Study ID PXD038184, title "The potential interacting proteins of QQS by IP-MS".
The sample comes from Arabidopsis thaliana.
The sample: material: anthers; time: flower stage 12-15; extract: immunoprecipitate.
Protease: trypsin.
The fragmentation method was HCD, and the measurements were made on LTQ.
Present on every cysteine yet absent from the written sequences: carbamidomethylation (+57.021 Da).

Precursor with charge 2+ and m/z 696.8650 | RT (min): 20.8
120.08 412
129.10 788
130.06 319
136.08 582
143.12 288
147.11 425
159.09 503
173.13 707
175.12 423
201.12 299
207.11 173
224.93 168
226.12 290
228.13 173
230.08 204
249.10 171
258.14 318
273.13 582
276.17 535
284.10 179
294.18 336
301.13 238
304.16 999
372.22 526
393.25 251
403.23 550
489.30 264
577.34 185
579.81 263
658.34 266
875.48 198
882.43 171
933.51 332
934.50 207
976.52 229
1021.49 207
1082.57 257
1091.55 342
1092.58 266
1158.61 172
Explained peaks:
m/z 120.08: Imm-F
m/z 136.08: Imm-Y
m/z 175.12: y1
m/z 207.11: a2
m/z 304.16: a3
m/z 403.23: VGVF internal
m/z 577.34: y5
m/z 579.81: y10^2
m/z 933.51: y8
m/z 1158.61: y10
Candidate peptides:
1. AYPQEQVGVFVR (75%)
2. SIGIDTFGASAPAGK picked at isotope +1 (10%)
The evidence is split between these peptides.
Measured neutral mass: 1391.715 Da